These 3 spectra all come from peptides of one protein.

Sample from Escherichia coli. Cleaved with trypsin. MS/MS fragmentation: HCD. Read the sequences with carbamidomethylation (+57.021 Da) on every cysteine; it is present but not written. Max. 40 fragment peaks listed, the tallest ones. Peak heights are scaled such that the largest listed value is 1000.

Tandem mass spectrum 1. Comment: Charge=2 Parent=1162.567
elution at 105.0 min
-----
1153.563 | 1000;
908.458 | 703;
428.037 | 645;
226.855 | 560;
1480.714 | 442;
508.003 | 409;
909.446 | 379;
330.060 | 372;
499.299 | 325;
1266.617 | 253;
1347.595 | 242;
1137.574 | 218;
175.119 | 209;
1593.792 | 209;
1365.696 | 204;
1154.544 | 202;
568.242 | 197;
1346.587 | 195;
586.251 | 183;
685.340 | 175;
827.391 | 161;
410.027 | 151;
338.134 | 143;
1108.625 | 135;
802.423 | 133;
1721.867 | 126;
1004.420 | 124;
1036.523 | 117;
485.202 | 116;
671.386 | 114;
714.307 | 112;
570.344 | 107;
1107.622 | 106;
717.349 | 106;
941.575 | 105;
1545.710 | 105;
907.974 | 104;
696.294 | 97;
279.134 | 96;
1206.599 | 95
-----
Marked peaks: {"175.119": "y1", "338.134": "b3-NH3", "485.202": "b4-NH3", "499.299": "y4", "570.344": "y5", "586.251": "b5-NH3", "671.386": "y6", "714.307": "b6-NH3", "802.423": "y7", "827.391": "b7-NH3", "1036.523": "y9", "1137.574": "y10", "1153.563": "p-H2O²⁺", "1266.617": "y11", "1365.696": "y12", "1480.714": "y13", "1593.792": "y14", "1721.867": "y15"}
Proposed peptides:
1. QPEFTQIDVETSFMTAPQVR (confidence 99%)

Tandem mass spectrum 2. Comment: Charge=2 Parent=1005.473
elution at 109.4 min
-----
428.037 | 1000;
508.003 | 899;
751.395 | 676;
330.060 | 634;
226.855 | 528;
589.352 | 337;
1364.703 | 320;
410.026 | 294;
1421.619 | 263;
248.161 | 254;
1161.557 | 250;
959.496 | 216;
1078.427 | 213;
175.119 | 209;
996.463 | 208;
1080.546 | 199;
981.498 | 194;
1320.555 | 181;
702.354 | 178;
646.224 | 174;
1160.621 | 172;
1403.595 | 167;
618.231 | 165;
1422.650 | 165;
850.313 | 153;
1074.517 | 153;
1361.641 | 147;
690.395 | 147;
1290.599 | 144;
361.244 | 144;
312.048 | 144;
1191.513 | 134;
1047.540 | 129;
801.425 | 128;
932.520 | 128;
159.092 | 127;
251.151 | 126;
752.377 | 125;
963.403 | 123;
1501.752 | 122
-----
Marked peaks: {"248.161": "y2", "361.244": "y3", "618.231": "a5", "646.224": "b5", "690.395": "y6", "751.395": "y13²⁺", "801.425": "y7-H2O", "850.313": "b7", "932.520": "y8", "963.403": "b8", "996.463": "p-H2O²⁺", "1047.540": "y9", "1078.427": "b9", "1160.621": "y10", "1191.513": "b10", "1320.555": "b11", "1364.703": "y12", "1403.595": "b12-H2O", "1421.619": "b12", "1501.752": "y13"}
Proposed peptides:
1. FMDDHGFLDIETPMLTK (confidence 99%)

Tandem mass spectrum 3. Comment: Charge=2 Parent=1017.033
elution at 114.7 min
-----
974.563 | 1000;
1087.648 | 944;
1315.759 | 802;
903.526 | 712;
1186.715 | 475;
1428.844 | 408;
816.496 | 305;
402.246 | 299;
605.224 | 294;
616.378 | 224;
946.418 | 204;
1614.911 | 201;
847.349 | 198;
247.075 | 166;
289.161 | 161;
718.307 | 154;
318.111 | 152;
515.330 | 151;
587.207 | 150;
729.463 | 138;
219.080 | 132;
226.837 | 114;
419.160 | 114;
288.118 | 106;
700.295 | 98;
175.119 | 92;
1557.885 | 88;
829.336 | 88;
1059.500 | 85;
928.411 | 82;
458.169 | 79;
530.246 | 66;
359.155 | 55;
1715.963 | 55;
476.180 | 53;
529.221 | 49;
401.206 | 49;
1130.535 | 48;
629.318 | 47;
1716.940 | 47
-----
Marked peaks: {"175.119": "y1", "219.080": "a2", "247.075": "b2", "288.118": "int. TGE", "289.161": "y2", "318.111": "b3", "359.155": "int. ATGE", "401.206": "int. TGEI", "402.246": "y3", "419.160": "b4", "458.169": "b5-H2O", "476.180": "b5", "515.330": "y4", "605.224": "b6", "616.378": "y5", "700.295": "b7-H2O", "718.307": "b7", "729.463": "y6", "816.496": "y7", "829.336": "b8-H2O", "847.349": "b8", "903.526": "y8", "928.411": "b9-H2O", "946.418": "b9", "974.563": "y9", "1059.500": "b10", "1087.648": "y10", "1130.535": "b11", "1186.715": "y11", "1315.759": "y12", "1428.844": "y13", "1557.885": "y14", "1614.911": "y15", "1715.963": "y16"}
Proposed peptides:
1. DMATGEIEVLASSLTIINR (confidence 99%)

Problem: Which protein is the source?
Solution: Aspartate--tRNA ligase (aspS, Q8XCI7).

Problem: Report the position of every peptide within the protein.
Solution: DMATGEIEVLASSLTIINR (86-104), FMDDHGFLDIETPMLTK (151-167), QPEFTQIDVETSFMTAPQVR (226-245).

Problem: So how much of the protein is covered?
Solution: 9% (56 of 590 residues).